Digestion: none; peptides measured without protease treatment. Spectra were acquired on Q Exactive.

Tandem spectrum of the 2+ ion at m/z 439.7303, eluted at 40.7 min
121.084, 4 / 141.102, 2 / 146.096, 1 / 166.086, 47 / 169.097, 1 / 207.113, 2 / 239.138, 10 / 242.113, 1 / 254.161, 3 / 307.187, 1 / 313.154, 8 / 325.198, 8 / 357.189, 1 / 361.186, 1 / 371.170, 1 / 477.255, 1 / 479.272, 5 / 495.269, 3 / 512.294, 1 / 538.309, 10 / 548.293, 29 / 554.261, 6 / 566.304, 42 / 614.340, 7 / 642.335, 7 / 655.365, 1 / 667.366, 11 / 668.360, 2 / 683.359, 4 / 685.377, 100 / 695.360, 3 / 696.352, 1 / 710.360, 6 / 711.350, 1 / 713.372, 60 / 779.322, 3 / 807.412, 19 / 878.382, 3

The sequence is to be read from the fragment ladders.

Precursor m/z 439.7303 at 2+ works out to 877.446 Da neutral mass.

y ladder from the C-terminus, baseline water + proton = 19.018:
y1 166.086: +147.068 = F
y2 313.154: +147.068 = F
y? 554.261: +241.107 = residues not identified by this step
y? 710.360: +156.099 = R
y? 807.412: +97.052 = P
Last y ion to whole peptide (MH+): 71.04 = A

b ions in order from the N-terminus, measured from a proton (1.007):
b2 169.097: +168.090 = a gap that could be A + P
b3 325.198: +156.101 = R
b5 479.272: +154.074 = a gap that could be G + P
b6 566.304: +87.032 = S
b7 713.372: +147.068 = F
The gap from the last b ion to the whole peptide (MH+, less water) is 147.07, which corresponds to F

Result: APR<gap 154.074>SFF, incomplete where a mass is shown.

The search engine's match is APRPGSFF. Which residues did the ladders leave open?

154.074: PG, 154.074 by calculation
Whole peptide: calculated 877.445 Da, measured 877.446.

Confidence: 0.99
Fragment annotation: 166.086 y1, 313.154 y2, 554.261 y5, 710.360 y6, 807.412 y7, 169.097 b2, 325.198 b3, 479.272 b5, 566.304 b6, 713.372 b7, 357.189 b7^2, 307.187 b3-H2O, 548.293 b6-H2O, 695.360 b7-H2O, 696.352 b7-NH3, 141.102 a2, 538.309 a6, 685.377 a7, 242.113 int(PGS), 254.161 int(PR), 495.269 int(PRPGS), 642.335 int(PRPGSF)